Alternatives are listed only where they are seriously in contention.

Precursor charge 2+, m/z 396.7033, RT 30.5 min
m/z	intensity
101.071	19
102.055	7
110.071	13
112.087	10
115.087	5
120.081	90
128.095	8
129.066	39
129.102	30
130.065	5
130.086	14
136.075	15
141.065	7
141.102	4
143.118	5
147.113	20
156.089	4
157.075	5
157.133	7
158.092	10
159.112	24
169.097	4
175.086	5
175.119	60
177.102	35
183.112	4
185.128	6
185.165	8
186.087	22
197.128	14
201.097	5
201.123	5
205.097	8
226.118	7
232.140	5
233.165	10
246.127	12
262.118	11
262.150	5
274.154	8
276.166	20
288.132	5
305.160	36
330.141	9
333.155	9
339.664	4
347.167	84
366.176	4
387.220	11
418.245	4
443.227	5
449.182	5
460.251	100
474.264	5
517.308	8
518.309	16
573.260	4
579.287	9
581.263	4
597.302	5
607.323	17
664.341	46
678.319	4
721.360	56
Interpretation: AGGFIGDR
Certainty: secure, 99%
Theoretical neutral mass: 791.3926 Da; Precursor mass error: -0.7 ppm; Explained intensity: 64%; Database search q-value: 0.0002; Neutral mass: 791.392 Da; Stretches of unproven order: G6-D7
Annotation: a2 = 101.071, Imm-R-NH3 = 112.087, Imm-F = 120.081, b2 = 129.066, a3 = 158.092, y1 = 175.119, internal GF-CO = 177.102, b3 = 186.087, internal GF = 205.097, internal GGF = 262.118, a4 = 305.160, y3-NH3 = 330.141, b4 = 333.155, y3 = 347.167, y4-NH3 = 443.227, y4 = 460.251, y5 = 607.323, y6 = 664.341, y7 = 721.360

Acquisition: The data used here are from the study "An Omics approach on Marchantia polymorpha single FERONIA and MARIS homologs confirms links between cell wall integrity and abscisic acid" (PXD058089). Derived from Marchantia polymorpha. Sample details: run type: fraction series; material: thallus with rhizoids; pooled conditions: Tak-1, Tak-2, Mpfer-1, Mpmri-1; extract: strong cation exchange fractionation; fraction: SCX fraction 8. The sample was digested using trypsin. Recorded with HCD fragmentation (instrument: Q Exactive Plus).